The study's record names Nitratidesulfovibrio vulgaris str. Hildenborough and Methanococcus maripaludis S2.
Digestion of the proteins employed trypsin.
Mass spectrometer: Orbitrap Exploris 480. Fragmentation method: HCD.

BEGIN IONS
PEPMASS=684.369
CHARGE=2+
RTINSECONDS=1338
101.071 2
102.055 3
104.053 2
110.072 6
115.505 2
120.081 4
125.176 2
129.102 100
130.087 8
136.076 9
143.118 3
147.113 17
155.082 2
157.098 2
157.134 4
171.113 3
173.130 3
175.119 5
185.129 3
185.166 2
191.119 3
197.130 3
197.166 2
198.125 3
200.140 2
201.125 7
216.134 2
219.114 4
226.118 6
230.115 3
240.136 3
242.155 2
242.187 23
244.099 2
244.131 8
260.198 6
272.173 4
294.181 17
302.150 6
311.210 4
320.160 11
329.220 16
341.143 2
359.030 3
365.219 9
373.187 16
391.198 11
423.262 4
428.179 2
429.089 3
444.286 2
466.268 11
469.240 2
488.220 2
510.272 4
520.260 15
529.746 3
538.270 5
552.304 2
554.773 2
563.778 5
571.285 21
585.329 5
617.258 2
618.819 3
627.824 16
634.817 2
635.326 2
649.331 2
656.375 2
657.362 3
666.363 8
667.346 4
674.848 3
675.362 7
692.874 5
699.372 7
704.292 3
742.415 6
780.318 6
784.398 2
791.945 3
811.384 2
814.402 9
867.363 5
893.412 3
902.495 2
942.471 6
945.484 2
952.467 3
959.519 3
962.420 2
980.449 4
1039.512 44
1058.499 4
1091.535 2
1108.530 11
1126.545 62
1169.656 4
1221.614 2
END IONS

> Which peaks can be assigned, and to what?
y1	147.113
y2	260.198
y3	423.262
y4	552.304
y5	699.372
y6	814.402
y7	942.471
y8	1039.512
y8++	520.260
y9	1126.545
y9++	563.778
y10++	627.824
b2	242.187
b3	329.220
b9	1108.530
b9++	554.773
b10	1221.614
y1-H2O	129.102
y1-NH3	130.087
y10-H2O++	618.819
b3-H2O	311.210
prec-H2O++	675.362
internal PQ-CO	198.125
internal KS	216.134
internal PQ	226.118
internal SPQD	428.179
internal PQDFE	617.258
internal PQDFEY	780.318
imm. Q	101.071
imm. E	102.055
imm. F	120.081
imm. Y	136.076

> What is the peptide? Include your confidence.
{"IKSPQDFEYIK": "99%"}

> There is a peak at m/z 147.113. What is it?
The peak at m/z 147.113 belongs to y1, i.e. the last residue (K), charge 1+.

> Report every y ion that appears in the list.
y1, y2, y3, y4, y5, y6, y7, y8, y9 and y10.